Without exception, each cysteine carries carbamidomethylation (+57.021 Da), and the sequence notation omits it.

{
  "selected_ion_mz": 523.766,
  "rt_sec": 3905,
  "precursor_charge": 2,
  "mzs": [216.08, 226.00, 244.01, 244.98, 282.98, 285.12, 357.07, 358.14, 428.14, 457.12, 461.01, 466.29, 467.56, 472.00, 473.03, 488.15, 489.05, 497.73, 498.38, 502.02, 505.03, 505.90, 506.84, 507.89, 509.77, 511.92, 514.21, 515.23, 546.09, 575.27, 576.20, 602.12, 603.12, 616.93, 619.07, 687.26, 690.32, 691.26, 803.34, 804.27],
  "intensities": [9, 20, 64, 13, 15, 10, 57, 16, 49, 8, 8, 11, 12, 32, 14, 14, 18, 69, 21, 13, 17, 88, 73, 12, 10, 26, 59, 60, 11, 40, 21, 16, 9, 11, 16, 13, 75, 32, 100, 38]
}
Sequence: NELDFPGVR
Confidence in the match: almost certain, 99%
Other possibilities: none
Modified residues: none
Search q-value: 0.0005
Observed mass: 1045.517 Da
Order not fixed by the main ion series: N1-E2, P6-R9
What each peak is:
m/z 428.14: y4
m/z 575.27: y5
m/z 690.32: y6
m/z 803.34: y7
m/z 244.01: b2
m/z 357.07: b3
m/z 472.00: b4
m/z 619.07: b5
m/z 226.00: b2-H2O
m/z 602.12: b5-NH3
m/z 216.08: a2
m/z 358.14: b3 isotope
m/z 473.03: b4 isotope
m/z 576.20: y5 isotope
m/z 691.26: y6 isotope
m/z 804.27: y7 isotope

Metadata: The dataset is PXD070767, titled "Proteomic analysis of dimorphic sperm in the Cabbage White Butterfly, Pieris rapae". Taxon: Pieris rapae rapae. Sample details: health: wild-caught adult male. Protease for the digest: trypsin. The fragmentation method was CID, and the measurements were made on Orbitrap Fusion Lumos. Fragment masses are of low resolution, good to about 0.5 m/z.